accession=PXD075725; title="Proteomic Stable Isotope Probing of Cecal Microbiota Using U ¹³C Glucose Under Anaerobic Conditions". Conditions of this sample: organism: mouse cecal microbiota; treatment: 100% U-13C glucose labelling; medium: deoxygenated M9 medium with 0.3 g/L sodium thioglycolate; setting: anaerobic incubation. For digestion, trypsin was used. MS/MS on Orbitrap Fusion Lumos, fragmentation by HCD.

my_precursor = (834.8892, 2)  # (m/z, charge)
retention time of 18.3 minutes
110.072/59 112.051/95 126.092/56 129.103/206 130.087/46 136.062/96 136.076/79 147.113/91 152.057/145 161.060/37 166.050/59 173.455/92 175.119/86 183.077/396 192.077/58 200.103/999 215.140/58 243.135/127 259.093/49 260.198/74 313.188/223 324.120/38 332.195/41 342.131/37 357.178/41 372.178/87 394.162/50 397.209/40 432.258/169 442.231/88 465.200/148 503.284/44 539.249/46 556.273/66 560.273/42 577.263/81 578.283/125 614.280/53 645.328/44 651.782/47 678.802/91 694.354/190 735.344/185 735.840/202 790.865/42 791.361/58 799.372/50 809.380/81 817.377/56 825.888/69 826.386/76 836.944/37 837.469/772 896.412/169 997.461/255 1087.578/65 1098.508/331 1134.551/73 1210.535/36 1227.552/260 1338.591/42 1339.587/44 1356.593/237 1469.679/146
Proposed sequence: AQIEETTSDFDREK [99%]
Modified residues: none
Precursor mass error: -0.0 ppm
Share of listed intensity explained: 65%
Measured neutral mass: 1667.764 Da
Order not fixed by the main ion series: F10-D11, R12-E13
Annotated peaks: 129.103: y1-H2O; 130.087: y1-NH3; 147.113: y1; 183.077: b2-NH3; 200.103: b2; 215.140: int IE-CO; 243.135: int IE; 259.093: int EE; 313.188: b3; 372.178: int IEE; 432.258: y3; 442.231: b4; 614.280: y10(2+); 678.802: y11(2+); 694.354: y5; 735.344: y12(2+); 735.840: y12(2+) isotope; 790.865: y13-NH3(2+); 791.361: y13-NH3(2+) isotope; 799.372: y13(2+); 809.380: y6; 825.888: precursor-H2O(2+); 826.386: precursor-H2O(2+) isotope; 896.412: y7; 997.461: y8; 1098.508: y9; 1210.535: y10-NH3; 1227.552: y10; 1338.591: y11-H2O; 1339.587: y11-H2O isotope; 1356.593: y11; 1469.679: y12